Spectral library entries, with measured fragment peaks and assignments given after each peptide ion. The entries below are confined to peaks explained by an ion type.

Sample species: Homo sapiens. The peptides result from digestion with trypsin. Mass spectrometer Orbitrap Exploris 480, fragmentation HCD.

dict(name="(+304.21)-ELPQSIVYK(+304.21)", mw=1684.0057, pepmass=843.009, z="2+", mz=np.array([136.076,305.214,313.150,406.261,434.256,451.319,519.345,547.340,596.375,614.382,713.450,772.448,826.535,859.482,913.567,954.557,972.567,1071.636,1138.678,1234.699,1251.766]), intensity=np.array([7,26,7,12,100,36,12,63,77,34,29,9,6,22,13,8,13,23,49,8,10]), annotation=["immonium Y","tag ion","internal PQS","a1","b1","y1","a2","b2","y2-H2O","y2","y3","b4","y4","b5","y5","b6-H2O","b6","b7","y7","b8","y8"])
Est. probability: 0.99

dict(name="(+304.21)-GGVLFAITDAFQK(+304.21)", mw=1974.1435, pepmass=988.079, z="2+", mz=np.array([120.080,305.214,362.235,419.256,451.319,490.330,518.324,561.368,562.350,579.377,603.413,631.408,726.445,750.483,778.477,797.482,821.517,849.513,912.509,934.602,962.597,1013.557,1063.647,1126.642,1127.645,1178.673,1179.675,1197.677,1198.681,1249.711,1250.713,1344.744,1396.779,1397.782,1457.834,1524.837]), intensity=np.array([45,49,24,36,88,43,97,5,12,43,12,100,37,19,83,60,6,97,27,6,46,47,13,23,23,39,42,23,25,18,22,15,11,15,7,6]), annotation=["immonium F","tag ion","b1","b2","y1","a3","b3","y2-H2O","y2-NH3","y2","a4","b4","y3","a5","b5","y4","a6","b6","y5","a7","b7","y6","b8","y7","y7 M+1","b9","y8-H2O","y8","y8 M+1","b10","b10 M+1","y9","b11","b11 M+1","y10","b12"])
Est. probability: 0.99

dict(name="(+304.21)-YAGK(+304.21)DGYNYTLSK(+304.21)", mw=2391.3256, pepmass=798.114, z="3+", mz=np.array([136.075,305.214,433.309,440.282,451.319,468.276,514.821,538.350,539.315,572.335,651.434,682.375,739.399,752.481,792.111,820.928,862.453,915.544,927.505,963.031,1028.630,1029.588,1143.664,1249.672,1364.697]), intensity=np.array([21,63,16,25,74,30,14,42,17,100,48,11,29,43,16,12,13,19,12,33,13,19,20,88,31]), annotation=["immonium Y","tag ion","y1-H2O","a1","y1","b1","b4 2+","y2","b2","b5 2+","y3","b7 2+","b8 2+","y4","precursor-H2O 3+","b9 2+","b10-H2O 2+","y5","y11 2+","y12 2+","b4","y6","b5","y8","y9"])
Est. probability: 0.99

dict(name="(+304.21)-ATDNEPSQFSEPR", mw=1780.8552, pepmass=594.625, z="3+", mz=np.array([120.081,158.092,175.119,255.145,272.171,295.140,305.214,313.150,348.256,376.251,477.298,488.246,592.325,635.314,678.373,706.369,763.374,807.415,835.411,836.413,850.404,947.457]), intensity=np.array([12,7,32,26,100,15,77,14,10,53,20,25,64,33,10,53,18,25,36,38,26,37]), annotation=["immonium F","y1-NH3","y1","y2-NH3","y2","internal PSQ-H2O","tag ion","internal PSQ","a1","b1","b2","y4","b3","y5","a4","b4","y6","a5","b5","b5 M+1","y7","y8"])
Est. probability: 0.99

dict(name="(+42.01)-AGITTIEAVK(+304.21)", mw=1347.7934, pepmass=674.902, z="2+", mz=np.array([114.055,143.118,171.076,171.113,175.107,185.092,187.144,197.128,203.102,215.139,243.134,254.149,256.165,272.160,284.160,305.214,314.170,344.181,367.197,385.207,445.228,451.319,468.244,486.254,550.387,581.327,621.424,732.458,750.467,863.550,964.602]), intensity=np.array([2,23,6,3,2,19,8,3,4,12,6,11,49,9,70,13,3,4,27,20,4,100,36,2,44,13,36,7,43,8,3]), annotation=["b1","internal GI-CO","b2","internal GI","internal TT-CO","internal TT-H2O","internal IT-CO","internal IT-H2O","internal TT","internal IT","internal IE","internal GIT-H2O","a3","internal GIT","b3","tag ion","internal IEA","internal TIE","b4-H2O","b4","internal TTIE","y1","b5-H2O","b5","y2","b6-H2O","y3","y4-H2O","y4","y5","y6"])
Est. probability: 0.99